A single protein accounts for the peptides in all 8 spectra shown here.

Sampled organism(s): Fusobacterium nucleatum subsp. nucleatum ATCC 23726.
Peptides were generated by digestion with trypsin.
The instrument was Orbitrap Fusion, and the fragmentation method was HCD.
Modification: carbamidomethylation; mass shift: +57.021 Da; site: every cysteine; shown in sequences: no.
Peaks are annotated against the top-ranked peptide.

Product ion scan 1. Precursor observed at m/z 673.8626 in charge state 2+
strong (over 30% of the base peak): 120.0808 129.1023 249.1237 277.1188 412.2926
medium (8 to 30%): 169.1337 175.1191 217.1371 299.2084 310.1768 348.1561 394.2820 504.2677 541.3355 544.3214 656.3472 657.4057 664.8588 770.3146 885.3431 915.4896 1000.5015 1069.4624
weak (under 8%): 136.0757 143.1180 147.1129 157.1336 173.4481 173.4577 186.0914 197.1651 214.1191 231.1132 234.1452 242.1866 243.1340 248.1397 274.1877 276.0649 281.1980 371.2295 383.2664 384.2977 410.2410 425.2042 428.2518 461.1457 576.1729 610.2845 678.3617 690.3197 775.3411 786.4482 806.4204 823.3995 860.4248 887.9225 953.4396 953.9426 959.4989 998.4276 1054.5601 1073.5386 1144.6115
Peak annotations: 175.1191 -> y1 +R, 274.1877 -> y2 +V, 544.3214 -> y5 +GVN, 657.4057 -> y6 +L, 786.4482 -> y7 +E, 915.4896 -> y8 +E, 690.3197 -> b5, 860.4248 -> b7 +LG, 959.4989 -> b8 +V, 1073.5386 -> b9 +N, 1054.5601 -> y9-NH3, 248.1397 -> a2, 664.8588 -> prec-H2O 2+, 120.0808 -> imm F
Peptide matches:
#1 QFREELGVNVR, 0.99
Likely interfering peptide: FEALDCGQDYK, charge 2, m/z 673.29; its peaks: 147.1129 -> y1, 277.1188 -> b2, 310.1768 -> y2, 348.1561 -> b3, 425.2042 -> y3, 610.2845 -> y5, 770.3146 -> y6, 885.3431 -> y7, 998.4276 -> y8, 1069.4624 -> y9

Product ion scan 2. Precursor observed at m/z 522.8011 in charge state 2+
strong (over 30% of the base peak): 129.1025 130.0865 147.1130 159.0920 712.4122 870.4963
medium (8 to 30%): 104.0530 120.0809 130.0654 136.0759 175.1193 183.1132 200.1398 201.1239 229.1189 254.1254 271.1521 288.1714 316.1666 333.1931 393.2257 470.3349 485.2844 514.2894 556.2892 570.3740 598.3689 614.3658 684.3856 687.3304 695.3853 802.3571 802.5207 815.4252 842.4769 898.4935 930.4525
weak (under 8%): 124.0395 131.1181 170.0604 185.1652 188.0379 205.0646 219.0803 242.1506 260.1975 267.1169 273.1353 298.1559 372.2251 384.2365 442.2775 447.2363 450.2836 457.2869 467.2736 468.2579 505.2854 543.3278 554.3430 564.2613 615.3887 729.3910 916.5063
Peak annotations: 147.1130 -> y1 +K, 333.1931 -> y2 +W, 447.2363 -> y3 +N, 271.1521 -> b2 +NR, 384.2365 -> b3 +L, 485.2844 -> b4 +T, 598.3689 -> b5 +L, 712.4122 -> b6 +N, 898.4935 -> b7 +W, 129.1025 -> y1-H2O, 130.0865 -> y1-NH3, 316.1666 -> y2-NH3, 254.1254 -> b2-NH3, 467.2736 -> b4-H2O, 468.2579 -> b4-NH3, 695.3853 -> b6-NH3, 457.2869 -> a4, 570.3740 -> a5, 870.4963 -> a7, 514.2894 -> prec-NH3 2+, 159.0920 -> imm W
Peptide matches:
#1 NRLTLNWK, 0.99

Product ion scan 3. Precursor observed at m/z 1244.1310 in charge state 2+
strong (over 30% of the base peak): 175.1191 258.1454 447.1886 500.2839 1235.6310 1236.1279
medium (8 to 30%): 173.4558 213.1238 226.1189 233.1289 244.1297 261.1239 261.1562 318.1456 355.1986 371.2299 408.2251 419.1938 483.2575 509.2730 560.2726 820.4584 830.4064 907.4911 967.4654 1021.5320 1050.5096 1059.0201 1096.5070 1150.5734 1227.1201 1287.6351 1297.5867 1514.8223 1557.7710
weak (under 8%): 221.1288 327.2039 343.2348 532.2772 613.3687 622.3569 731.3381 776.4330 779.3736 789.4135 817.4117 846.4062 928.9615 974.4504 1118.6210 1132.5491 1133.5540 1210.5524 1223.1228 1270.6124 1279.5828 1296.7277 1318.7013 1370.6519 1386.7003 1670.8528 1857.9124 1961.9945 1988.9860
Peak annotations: 261.1562 -> y2 +NK, 408.2251 -> y3 +F, 509.2730 -> y4 +T, 622.3569 -> y5 +L, 820.4584 -> y7 +PT, 907.4911 -> y8 +S, 1021.5320 -> y9 +N, 1150.5734 -> y10 +E, 1287.6351 -> y11 +H, 1386.7003 -> y12 +V, 1557.7710 -> y14 +GN, 1670.8528 -> y15 +I, 928.9615 -> y17 2+ +GE, 1059.0201 -> y19 2+ +PY, 258.1454 -> b3 +SGL, 371.2299 -> b4 +L, 817.4117 -> b8, 244.1297 -> y2-NH3, 1133.5540 -> y10-NH3, 1270.6124 -> y11-NH3, 1050.5096 -> y19-NH3 2+, 343.2348 -> a4, 789.4135 -> a8, 233.1289 -> internal PY-CO, 261.1239 -> internal PY, 318.1456 -> internal PYG, 447.1886 -> internal PYGE, 560.2726 -> internal PYGEI
Peptide matches:
#1 SGLLPYGEIGNVHENSPTLTFNK, 0.99
Likely interfering peptide: QAGASVGCSRPVAETLQYLPLDR, charge 2, m/z 1244.64; its peaks: 175.1191 -> y1, 500.2839 -> y4, 613.3687 -> y5, 776.4330 -> y6, 974.4504 -> b10, 1118.6210 -> y9, 1318.7013 -> y11, 1370.6519 -> b14, 1514.8223 -> y13, 1988.9860 -> b19

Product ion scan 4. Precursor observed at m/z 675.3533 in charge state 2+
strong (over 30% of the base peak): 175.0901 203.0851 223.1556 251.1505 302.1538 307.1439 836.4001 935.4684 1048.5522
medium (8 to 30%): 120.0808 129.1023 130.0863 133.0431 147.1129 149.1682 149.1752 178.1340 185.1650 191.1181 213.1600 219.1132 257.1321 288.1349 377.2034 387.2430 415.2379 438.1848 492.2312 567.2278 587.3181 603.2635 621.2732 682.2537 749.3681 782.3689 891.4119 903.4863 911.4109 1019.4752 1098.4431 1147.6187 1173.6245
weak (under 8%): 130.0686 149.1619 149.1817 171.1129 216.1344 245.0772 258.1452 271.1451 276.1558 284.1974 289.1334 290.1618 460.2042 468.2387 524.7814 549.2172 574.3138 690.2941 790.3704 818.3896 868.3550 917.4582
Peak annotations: 147.1129 -> y1 +K, 276.1558 -> y2 +E, 377.2034 -> y3 +T, 492.2312 -> y4 +D, 621.2732 -> y5 +E, 749.3681 -> y6 +K, 836.4001 -> y7 +S, 935.4684 -> y8 +V, 468.2387 -> y8 2+, 1048.5522 -> y9 +I, 524.7814 -> y9 2+, 1147.6187 -> y10 +V, 574.3138 -> y10 2+, 203.0851 -> b2 +MA, 302.1538 -> b3 +V, 415.2379 -> b4 +I, 129.1023 -> y1-H2O, 130.0863 -> y1-NH3, 258.1452 -> y2-H2O, 603.2635 -> y5-H2O, 818.3896 -> y7-H2O, 917.4582 -> y8-H2O, 175.0901 -> a2, 387.2430 -> a4, 171.1129 -> internal AV, 185.1650 -> internal VI-CO, 213.1600 -> internal VI, 216.1344 -> internal SK, 245.0772 -> internal ED, 284.1974 -> internal AVI, 460.2042 -> internal SKED
Peptide matches:
#1 MAVIVSKEDTEK, 0.99

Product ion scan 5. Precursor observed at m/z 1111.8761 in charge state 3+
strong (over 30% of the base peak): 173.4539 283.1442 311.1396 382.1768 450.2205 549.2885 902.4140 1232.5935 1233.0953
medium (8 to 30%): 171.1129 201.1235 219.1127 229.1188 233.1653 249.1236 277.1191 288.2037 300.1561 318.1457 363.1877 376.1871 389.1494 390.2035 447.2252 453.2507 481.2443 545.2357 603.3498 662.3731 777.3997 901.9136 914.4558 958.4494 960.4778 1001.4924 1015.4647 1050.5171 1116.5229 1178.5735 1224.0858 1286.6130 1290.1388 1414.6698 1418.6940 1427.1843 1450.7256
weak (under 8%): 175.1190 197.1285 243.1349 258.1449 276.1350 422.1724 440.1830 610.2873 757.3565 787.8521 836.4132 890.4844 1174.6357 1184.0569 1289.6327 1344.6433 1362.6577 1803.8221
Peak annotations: 363.1877 -> y3 +SEK, 450.2205 -> y4 +S, 549.2885 -> y5 +V, 662.3731 -> y6 +I, 777.3997 -> y7 +D, 890.4844 -> y8 +I, 1050.5171 -> y9 +C, 1178.5735 -> y10 +Q, 960.4778 -> y17 2+, 1184.0569 -> y21 2+, 1232.5935 -> y22 2+ +P, 1362.6577 -> y24 2+ +FL, 1427.1843 -> y25 2+ +E, 311.1396 -> b2 +YF, 382.1768 -> b3 +A, 481.2443 -> b4 +V, 610.2873 -> b5 +E, 757.3565 -> b6 +F, 1414.6698 -> b12, 258.1449 -> y2-H2O, 1224.0858 -> y22-NH3 2+, 283.1442 -> a2, 453.2507 -> a4, 171.1129 -> internal AV, 201.1235 -> internal VE-CO, 219.1127 -> internal FA, 229.1188 -> internal VE, 249.1236 -> internal EF-CO, 276.1350 -> internal QF, 277.1191 -> internal EF, 300.1561 -> internal AVE, 376.1871 -> internal VEF, 389.1494 -> internal CID, 390.2035 -> internal EFL, 447.2252 -> internal FAVE, 545.2357 -> internal PGQFD, 1233.0953 -> y22 2+ 13C
Peptide matches:
#1 YFAVEFLPGQFDQRADSALQCIDIVSSEK, 0.99

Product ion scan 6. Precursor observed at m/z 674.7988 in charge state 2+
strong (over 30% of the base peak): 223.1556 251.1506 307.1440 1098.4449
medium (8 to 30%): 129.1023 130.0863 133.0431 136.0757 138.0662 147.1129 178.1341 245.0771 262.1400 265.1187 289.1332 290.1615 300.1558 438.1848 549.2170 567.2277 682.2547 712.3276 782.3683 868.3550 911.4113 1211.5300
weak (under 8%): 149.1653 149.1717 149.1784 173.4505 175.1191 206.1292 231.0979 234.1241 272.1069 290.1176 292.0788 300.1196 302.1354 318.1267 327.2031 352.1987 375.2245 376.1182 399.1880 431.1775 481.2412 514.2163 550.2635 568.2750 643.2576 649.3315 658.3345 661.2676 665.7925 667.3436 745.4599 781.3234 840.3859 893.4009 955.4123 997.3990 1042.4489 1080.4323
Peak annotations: 147.1129 -> y1 +K, 307.1440 -> y2 +C, 438.1848 -> y3 +M, 567.2277 -> y4 +E, 682.2547 -> y5 +D, 781.3234 -> y6 +V, 868.3550 -> y7 +S, 997.3990 -> y8 +E, 1098.4449 -> y9 +T, 1211.5300 -> y10 +L, 251.1506 -> b2 +HL, 352.1987 -> b3 +T, 481.2412 -> b4 +E, 568.2750 -> b5 +S, 667.3436 -> b6 +V, 782.3683 -> b7 +D, 911.4113 -> b8 +E, 1042.4489 -> b9 +M, 129.1023 -> y1-H2O, 130.0863 -> y1-NH3, 289.1332 -> y2-H2O, 290.1176 -> y2-NH3, 549.2170 -> y4-H2O, 1080.4323 -> y9-H2O, 550.2635 -> b5-H2O, 649.3315 -> b6-H2O, 893.4009 -> b8-H2O, 223.1556 -> a2, 665.7925 -> prec-H2O 2+, 231.0979 -> internal TE, 245.0771 -> internal DE, 292.0788 -> internal MC, 302.1354 -> internal SVD, 376.1182 -> internal DEM, 431.1775 -> internal ESVD, 133.0431 -> imm C(cam)
Peptide matches:
#1 HLTESVDEMCK, 0.99

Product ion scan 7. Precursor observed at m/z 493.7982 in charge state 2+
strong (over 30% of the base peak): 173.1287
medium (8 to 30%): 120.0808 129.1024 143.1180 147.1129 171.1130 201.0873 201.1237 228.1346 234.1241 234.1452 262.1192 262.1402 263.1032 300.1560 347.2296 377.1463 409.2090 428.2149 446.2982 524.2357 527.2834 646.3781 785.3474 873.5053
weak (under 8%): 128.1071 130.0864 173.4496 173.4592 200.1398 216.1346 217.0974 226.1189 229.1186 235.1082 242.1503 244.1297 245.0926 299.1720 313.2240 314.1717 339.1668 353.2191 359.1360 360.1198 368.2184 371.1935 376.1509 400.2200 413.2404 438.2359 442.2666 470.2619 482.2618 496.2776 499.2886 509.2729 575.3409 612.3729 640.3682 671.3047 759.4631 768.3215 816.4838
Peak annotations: 147.1129 -> y1 +K, 234.1452 -> y2 +S, 347.2296 -> y3 +L, 446.2982 -> y4 +V, 575.3409 -> y5 +E, 646.3781 -> y6 +A, 759.4631 -> y7 +L, 816.4838 -> y8 +G, 873.5053 -> y9 +G, 171.1130 -> b2 +IG, 228.1346 -> b3 +G, 640.3682 -> b7, 129.1024 -> y1-H2O, 130.0864 -> y1-NH3, 216.1346 -> y2-H2O, 143.1180 -> a2, 200.1398 -> a3, 612.3729 -> a7, 242.1503 -> internal GLA, 299.1720 -> internal GGLA, 300.1560 -> internal AEV, 314.1717 -> internal LAE, 371.1935 -> internal GLAE, 413.2404 -> internal LAEV
Peptide matches:
#1 IGGLAEVLSK, 0.99

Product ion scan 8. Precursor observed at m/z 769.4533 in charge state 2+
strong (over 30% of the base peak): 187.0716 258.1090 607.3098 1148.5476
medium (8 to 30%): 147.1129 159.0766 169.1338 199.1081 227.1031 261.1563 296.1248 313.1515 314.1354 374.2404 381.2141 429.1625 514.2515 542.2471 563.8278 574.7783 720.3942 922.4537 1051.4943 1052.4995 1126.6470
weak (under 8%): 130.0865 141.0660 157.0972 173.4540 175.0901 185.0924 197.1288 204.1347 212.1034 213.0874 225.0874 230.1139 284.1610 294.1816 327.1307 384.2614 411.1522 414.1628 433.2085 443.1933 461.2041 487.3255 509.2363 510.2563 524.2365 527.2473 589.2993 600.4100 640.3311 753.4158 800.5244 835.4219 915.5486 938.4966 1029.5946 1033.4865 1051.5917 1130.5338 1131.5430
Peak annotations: 147.1129 -> y1 +K, 204.1347 -> y2 +G, 261.1563 -> y3 +G, 374.2404 -> y4 +I, 487.3255 -> y5 +I, 600.4100 -> y6 +I, 800.5244 -> y8 +SI, 915.5486 -> y9 +D, 1029.5946 -> y10 +N, 1126.6470 -> y11 +P, 563.8278 -> y11 2+, 938.4966 -> b9, 130.0865 -> y1-NH3, 199.1081 -> b2-NH3
Peptide matches:
#1 KSPVPNDSIIIIGGK, 0.99
Likely interfering peptide: GEAMPESDLPESFK, charge 2, m/z 768.85; its peaks: 187.0716 -> b2, 258.1090 -> b3, 294.1816 -> y2, 381.2141 -> y3, 510.2563 -> y4, 607.3098 -> y5, 720.3942 -> y6, 835.4219 -> y7, 922.4537 -> y8, 1051.4943 -> y9, 1148.5476 -> y10

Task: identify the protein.
Phosphoribosylformylglycinamidine synthase (purL, D5RA32).

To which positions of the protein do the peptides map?
QFREELGVNVR (28-38), YFAVEFLPGQFDQRADSALQCIDIVSSEK (85-113), KSPVPNDSIIIIGGK (441-455), MAVIVSKEDTEK (557-568), NRLTLNWK (590-597), IGGLAEVLSK (871-880), HLTESVDEMCK (1026-1036), SGLLPYGEIGNVHENSPTLTFNK (1099-1121).

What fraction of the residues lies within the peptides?
Covered residues: 119/1249 (10%).